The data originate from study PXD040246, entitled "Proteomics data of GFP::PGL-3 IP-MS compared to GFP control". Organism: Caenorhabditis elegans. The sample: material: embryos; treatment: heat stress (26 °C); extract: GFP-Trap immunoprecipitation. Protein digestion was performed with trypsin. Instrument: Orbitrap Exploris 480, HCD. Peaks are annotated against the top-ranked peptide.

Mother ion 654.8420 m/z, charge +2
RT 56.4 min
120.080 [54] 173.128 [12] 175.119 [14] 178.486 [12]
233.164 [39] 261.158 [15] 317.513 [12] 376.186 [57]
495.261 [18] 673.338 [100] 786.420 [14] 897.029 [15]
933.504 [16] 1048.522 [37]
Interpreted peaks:
- y1, 175.119
- y5, 673.338
- y6, 786.420
- y7, 933.504
- y8, 1048.522
- b2, 261.158
- b3, 376.186
- a2, 233.164
- Imm-F, 120.080
Peptide call: FLDFIPQC(+57.02)IR
ID confidence: 0.99
Mods: carbamidomethylation on C8
Theoretical neutral mass: 1307.6696 Da
Error: -0.1 ppm
Cleavages seen: 5 of 9
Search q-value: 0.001
From protein: NR LBD domain-containing protein (CELE_F56A8.8, O45578)
Location: 102-111
Taxon: Caenorhabditis elegans
Neutral mass: 1307.669 Da
Stretches of unproven order: F1-L2, P6-I9